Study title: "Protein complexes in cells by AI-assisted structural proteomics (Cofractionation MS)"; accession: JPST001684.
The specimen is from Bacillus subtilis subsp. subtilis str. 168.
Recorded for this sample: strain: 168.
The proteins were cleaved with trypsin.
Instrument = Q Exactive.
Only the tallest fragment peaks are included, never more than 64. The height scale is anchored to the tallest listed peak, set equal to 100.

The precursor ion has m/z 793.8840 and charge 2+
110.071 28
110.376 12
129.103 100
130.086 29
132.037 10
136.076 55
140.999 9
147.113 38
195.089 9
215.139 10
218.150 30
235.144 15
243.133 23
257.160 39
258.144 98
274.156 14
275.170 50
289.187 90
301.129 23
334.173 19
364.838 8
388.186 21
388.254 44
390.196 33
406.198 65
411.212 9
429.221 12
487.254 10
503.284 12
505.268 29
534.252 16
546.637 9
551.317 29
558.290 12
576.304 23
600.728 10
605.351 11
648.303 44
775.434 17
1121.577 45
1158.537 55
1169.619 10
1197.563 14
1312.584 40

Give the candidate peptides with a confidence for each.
{"KYHGNYSAYLDQK": "very high, 99%"}

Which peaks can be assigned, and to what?
110.071 imm H, 129.103 y1-H2O, 130.086 y1-NH3, 136.076 imm Y, 147.113 y1, 195.089 internal-HG, 257.160 y2-H2O, 258.144 y2-NH3, 274.156 b2-H2O, 275.170 y2, 301.129 internal-YH, 390.196 y3, 411.212 b3-H2O, 429.221 b3, 503.284 y4, 648.303 y11²⁺, 1158.537 y10, 1197.563 b10, 1312.584 b11

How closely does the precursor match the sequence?
Calculated m/z: 793.8835; error: +0.6 ppm.

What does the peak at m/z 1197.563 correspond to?
For m/z 1197.563, the assignment is b10: the first 10 residues (KYHGNYSAYL), charge 1+.

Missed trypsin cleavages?
No cut occurred after K1, so the count is 1.